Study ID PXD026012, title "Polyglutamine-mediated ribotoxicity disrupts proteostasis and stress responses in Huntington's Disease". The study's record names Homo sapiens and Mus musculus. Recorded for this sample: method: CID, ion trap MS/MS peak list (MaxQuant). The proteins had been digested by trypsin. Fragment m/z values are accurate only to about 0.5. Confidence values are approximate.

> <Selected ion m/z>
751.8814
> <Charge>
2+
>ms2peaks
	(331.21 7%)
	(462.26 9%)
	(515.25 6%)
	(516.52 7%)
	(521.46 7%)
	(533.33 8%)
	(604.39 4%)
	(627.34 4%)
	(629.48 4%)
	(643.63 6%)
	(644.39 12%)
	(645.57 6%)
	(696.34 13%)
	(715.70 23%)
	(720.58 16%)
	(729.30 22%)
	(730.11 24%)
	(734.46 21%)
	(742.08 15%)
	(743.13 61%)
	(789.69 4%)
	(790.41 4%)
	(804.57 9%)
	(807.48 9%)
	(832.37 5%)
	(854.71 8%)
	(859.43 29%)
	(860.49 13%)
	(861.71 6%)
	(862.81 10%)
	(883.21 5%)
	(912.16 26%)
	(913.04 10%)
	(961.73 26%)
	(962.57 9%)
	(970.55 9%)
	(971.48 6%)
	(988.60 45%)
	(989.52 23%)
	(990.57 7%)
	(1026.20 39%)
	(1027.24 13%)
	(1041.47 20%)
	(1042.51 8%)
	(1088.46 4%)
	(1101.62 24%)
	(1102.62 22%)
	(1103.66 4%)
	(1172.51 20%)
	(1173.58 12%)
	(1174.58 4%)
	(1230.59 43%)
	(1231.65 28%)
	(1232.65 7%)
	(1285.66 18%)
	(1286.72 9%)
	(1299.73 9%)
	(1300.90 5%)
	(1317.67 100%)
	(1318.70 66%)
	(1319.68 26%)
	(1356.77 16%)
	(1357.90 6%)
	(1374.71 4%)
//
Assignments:
y3	331.21
y4	462.26
y5	533.33
y6	696.34
y7	859.43
y8	988.60
y9	1101.62
y10	1230.59
y11	1317.67
b5	644.39
b6	807.48
b7	970.55
b8	1041.47
b9	1172.51
b10	1285.66
b11	1356.77
y11-H2O	1299.73
b5-NH3	627.34
b6-NH3	790.41
precursor-H2O++	743.13
b5 13C	645.57
y7 13C	860.49
y8 13C	989.52
b8 13C	1042.51
b9 13C	1173.58
y10 13C	1231.65
b10 13C	1286.72
y11-H2O 13C	1300.90
y11 13C	1318.70
b11 13C	1357.90
Call: [Carbamidomethyl]-KSEIEYYAMLAK
Match probability: 50%
Other candidates: K[Carbamidomethyl]SEIEYYAMLAK (25%)
Same sequence; the site is what is uncertain.
Neutral mass: 1501.748 Da